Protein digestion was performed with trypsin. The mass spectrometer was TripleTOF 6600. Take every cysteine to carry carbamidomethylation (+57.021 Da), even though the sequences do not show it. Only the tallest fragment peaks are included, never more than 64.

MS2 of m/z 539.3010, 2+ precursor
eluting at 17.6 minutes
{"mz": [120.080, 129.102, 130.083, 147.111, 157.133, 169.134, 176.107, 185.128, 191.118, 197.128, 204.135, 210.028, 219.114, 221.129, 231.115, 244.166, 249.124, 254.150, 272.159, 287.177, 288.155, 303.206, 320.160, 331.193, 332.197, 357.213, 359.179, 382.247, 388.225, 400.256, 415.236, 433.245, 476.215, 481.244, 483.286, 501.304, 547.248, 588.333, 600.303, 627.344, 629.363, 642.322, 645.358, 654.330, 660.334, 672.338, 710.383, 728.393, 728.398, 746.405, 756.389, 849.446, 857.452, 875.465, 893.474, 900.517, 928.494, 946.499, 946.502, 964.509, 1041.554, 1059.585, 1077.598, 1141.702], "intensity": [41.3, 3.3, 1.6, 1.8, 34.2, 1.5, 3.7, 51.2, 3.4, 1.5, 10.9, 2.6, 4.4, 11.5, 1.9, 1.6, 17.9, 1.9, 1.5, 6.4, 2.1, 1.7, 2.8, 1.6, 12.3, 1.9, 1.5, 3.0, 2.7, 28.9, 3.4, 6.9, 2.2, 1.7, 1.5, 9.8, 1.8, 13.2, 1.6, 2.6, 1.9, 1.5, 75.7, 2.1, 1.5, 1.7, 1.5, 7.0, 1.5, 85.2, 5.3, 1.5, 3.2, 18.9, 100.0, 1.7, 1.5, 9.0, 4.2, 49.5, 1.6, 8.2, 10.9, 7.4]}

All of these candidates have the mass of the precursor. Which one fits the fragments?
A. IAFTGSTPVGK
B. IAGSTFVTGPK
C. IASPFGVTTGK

The answer is A. Matched ions (b and y): 13 for A, 6 for B and 6 for C.

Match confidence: secure, 99%
Assignments: y1 +K 147.111; y2 +G 204.135; y3 +V 303.206; y4 +P 400.256; y5 +T 501.304; y6 +S 588.333; y7 +G 645.358; y8 +T 746.405; y9 +F 893.474; y10 +A 964.509; b2 +IA 185.128; b3 +F 332.197; b4 +T 433.245; y1-H2O 129.102; y4-H2O 382.247; y7-H2O 627.344; y8-H2O 728.393; y9-H2O 875.465; y10-H2O 946.499; b4-H2O 415.236; b7-H2O 660.334; a2 157.133; precursor 1077.598; int(PV-CO) 169.134; int(AF-CO) 191.118; int(PV) 197.128; int(AF) 219.114; int(FT-CO) 221.129; int(FT-H2O) 231.115; int(FT) 249.124; int(PVG) 254.150; int(AFT) 320.160; immonium F 120.080